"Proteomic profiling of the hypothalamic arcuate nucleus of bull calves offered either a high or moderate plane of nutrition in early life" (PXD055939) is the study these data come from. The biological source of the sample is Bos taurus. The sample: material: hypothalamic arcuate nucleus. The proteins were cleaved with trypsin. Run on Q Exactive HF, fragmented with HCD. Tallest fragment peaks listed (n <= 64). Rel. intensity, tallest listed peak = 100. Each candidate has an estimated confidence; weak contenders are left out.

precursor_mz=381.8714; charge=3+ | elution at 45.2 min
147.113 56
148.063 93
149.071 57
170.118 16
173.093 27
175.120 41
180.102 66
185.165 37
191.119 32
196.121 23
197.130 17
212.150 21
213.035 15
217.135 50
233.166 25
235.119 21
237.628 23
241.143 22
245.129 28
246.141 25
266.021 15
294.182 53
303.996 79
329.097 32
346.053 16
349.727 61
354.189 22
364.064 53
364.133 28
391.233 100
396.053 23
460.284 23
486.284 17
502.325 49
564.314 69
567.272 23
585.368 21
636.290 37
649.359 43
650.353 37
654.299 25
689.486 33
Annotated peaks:
147.11: y1
196.12: y3^2+
294.18: y2
391.23: y3
567.27: b5
636.29: b6-H2O
654.30: b6
Sequences that fit:
1. LHQGMSVPFK (0.98)
Mods: none; Chemical formula: C52H82N14O13S; Calculated mass: 1142.5906 Da; Matched intensity: 20%; Bonds covered: 5 of 9; Source protein: Ragulator complex protein LAMTOR4 (LAMTOR4, Q2M2U3); Taxon: Bos taurus; Stretches of unproven order: L1-M5